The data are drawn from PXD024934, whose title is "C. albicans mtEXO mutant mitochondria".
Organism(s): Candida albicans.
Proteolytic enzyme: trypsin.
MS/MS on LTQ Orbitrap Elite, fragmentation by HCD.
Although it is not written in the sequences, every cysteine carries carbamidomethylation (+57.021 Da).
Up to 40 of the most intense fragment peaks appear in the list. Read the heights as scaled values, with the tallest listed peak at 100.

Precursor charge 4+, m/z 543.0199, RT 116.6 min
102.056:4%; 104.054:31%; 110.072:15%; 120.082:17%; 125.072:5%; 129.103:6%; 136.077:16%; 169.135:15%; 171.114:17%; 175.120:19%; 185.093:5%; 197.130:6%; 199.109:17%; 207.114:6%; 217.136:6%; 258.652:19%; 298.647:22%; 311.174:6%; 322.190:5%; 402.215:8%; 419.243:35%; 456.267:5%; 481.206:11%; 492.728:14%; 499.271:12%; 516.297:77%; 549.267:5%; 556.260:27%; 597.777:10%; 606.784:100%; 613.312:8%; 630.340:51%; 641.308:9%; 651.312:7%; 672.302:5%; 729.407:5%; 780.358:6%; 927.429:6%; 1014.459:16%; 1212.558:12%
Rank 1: TPSFEGIHDIDMPVNPPFR, very strong, 99%
Molecular formula: C98H145N25O29S; Calculated monoisotopic mass: 2168.0361 Da; Intensity explained: 79%; Bonds covered: 11 of 18; From protein: Acetyl-CoA hydrolase (ACH1, P83773); Taxon: Candida albicans
Fragment ions: imm. E (102.06), imm. M (104.05), imm. H (110.07), imm. F (120.08), internal PV-CO (169.14), a2 (171.11), y1 (175.12), internal PS (185.09), internal PV (197.13), b2 (199.11), y4++ (258.65), internal PVN (311.17), y2 (322.19), y3-NH3 (402.22), y3 (419.24), internal HDID (481.21), b9++ (492.73), y4-NH3 (499.27), y4 (516.30), b10++ (549.27), b11-H2O++ (597.78), b11++ (606.78), y5-NH3 (613.31), y5 (630.34), b12++ (672.30), y6 (729.41), b11 (1212.56)